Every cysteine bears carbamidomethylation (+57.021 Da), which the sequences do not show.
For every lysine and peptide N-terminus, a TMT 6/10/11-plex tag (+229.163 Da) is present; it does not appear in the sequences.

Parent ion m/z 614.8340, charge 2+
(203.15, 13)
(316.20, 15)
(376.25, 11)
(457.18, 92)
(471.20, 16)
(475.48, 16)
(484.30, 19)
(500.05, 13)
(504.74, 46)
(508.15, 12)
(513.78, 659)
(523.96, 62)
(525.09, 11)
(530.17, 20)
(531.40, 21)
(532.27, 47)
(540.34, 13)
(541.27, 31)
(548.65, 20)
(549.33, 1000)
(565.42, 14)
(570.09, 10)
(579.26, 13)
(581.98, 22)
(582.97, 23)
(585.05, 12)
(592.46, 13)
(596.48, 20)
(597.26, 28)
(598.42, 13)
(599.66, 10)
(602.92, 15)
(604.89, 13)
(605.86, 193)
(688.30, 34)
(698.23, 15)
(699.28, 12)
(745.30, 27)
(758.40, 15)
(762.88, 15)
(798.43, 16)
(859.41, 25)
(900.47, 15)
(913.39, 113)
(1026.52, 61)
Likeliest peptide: EEEAGPALAL (moderate, 70%); else something else (very low, 30%)
Observed mass: 1227.653 Da
Marked peaks: y3 316.20; y6 541.27; p-H2O(2+) 605.86; b4 688.30; b5 745.30; b7 913.39; b8 1026.52

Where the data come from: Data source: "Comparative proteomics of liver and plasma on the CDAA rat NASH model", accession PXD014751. The sample comes from Rattus norvegicus. Conditions of this sample: strain: Han Wistar (RjHan:WI); time: 12 weeks on diet; diet: CDAA and CSAA animals mixed in one TMT plex. For digestion, trypsin was used. MS/MS on Orbitrap Fusion Lumos, fragmentation by CID. Fragment tolerance: 0.5 m/z.